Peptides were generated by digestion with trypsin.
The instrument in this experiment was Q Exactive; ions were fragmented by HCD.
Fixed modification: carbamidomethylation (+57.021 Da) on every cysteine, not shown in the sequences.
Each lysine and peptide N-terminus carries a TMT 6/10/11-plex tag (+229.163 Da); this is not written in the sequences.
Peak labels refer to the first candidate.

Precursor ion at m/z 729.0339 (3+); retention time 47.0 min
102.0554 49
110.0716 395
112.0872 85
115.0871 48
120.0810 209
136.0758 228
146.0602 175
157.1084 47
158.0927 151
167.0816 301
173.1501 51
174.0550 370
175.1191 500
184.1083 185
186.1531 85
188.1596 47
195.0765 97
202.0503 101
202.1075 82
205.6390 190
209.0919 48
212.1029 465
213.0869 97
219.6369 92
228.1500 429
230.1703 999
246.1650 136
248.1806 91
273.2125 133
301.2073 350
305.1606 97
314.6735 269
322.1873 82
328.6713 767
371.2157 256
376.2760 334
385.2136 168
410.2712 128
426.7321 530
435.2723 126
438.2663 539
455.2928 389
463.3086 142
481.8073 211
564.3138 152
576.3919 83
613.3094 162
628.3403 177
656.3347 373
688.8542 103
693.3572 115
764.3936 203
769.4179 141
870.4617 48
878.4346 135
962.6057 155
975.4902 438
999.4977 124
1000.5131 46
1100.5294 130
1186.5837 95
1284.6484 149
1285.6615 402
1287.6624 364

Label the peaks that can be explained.
* 175.12 = y1 +R
* 322.19 = y2 +F
* 435.27 = y3 +L
* 564.31 = y4 +E
* 693.36 = y5 +E
* 764.39 = y6 +A
* 878.43 = y7 +N
* 975.49 = y8 +P
* 1186.58 = y10 +PN
* 301.21 = b1 +A
* 438.27 = b2 +H
* 219.64 = b2^2+
* 656.33 = b3 +W[Dioxidation]
* 328.67 = b3^2+
* 769.42 = b4 +L
* 385.21 = b4^2+
* 870.46 = b5 +T
* 157.11 = y1-H2O
* 158.09 = y1-NH3
* 305.16 = y2-NH3
* 426.73 = b5-H2O^2+
* 273.21 = a1
* 410.27 = a2
* 628.34 = a3
* 184.11 = internal PN-CO
* 212.10 = internal PN
* 102.06 = imm E
* 110.07 = imm H
* 112.09 = imm R-NH3
* 120.08 = imm F
* 230.17 = tag ion

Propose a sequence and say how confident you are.
1) AHW[Dioxidation]LTEPNPNAEELFR (90%)

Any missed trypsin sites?
No missed sites.

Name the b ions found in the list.
b1, b2, b3, b4 and b5.

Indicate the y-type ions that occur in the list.
y1, y2, y3, y4, y5, y6, y7, y8 and y10.

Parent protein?
Ryanodine receptor 1 (Ryr1, E9PZQ0), residues 3422 to 3437.